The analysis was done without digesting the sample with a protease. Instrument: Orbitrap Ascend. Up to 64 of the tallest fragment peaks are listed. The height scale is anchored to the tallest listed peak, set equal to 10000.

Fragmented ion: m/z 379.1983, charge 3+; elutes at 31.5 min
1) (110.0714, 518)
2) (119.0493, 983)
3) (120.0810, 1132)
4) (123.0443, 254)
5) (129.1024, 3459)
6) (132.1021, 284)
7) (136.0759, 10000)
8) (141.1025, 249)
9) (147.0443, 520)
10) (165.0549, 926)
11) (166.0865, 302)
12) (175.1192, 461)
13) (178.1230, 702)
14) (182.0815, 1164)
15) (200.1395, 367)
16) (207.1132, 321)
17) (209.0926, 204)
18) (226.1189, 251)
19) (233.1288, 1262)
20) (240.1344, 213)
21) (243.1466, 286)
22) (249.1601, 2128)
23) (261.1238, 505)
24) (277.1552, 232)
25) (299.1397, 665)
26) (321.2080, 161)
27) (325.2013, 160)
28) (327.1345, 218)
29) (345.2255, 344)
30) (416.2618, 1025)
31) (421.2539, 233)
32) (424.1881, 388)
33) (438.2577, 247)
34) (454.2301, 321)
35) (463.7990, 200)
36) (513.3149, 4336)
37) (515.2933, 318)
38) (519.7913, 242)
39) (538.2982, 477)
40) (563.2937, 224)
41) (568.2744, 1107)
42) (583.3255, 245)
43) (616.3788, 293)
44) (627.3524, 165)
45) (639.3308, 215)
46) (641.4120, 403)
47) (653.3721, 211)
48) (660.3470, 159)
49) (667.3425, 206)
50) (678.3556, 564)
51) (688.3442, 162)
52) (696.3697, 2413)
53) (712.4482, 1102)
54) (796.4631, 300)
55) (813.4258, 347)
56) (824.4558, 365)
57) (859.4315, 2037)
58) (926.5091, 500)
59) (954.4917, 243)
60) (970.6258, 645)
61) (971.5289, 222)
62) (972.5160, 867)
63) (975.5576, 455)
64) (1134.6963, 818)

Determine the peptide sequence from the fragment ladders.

At charge 3+, a precursor m/z of 379.1983 gives a neutral mass of 1134.573 Da.

y-ion series, C-terminus onward, starting at 19.018 (water plus a proton):
y1 182.0815: +163.0637 = Y
y(n) 454.2301: +272.1486 = a gap, not read here
y(n) 568.2744: +114.0443 = N
y(n) 696.3697: +128.0953 = K
y(n) 859.4315: +163.0618 = Y
y(n) 972.5160: +113.0845 = L/I
Final y -> MH+: 163.06 = Y

Combined: YLYKN<gap 272.1486>Y. These steps give only the mass of each gap. I and L are not distinguished.

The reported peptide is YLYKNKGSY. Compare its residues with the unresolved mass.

The gap of 272.1486 is KGS, calculated 272.148.
The peptide's calculated mass is 1134.571 Da.

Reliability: 99%
Fragment annotation: {"136.08": "immonium Y", "182.08": "y1", "243.15": "int KN", "249.16": "a2", "277.16": "b2", "454.23": "y4", "568.27": "y5", "678.36": "y6-H2O", "696.37": "y6", "859.43": "y7", "972.52": "y8"}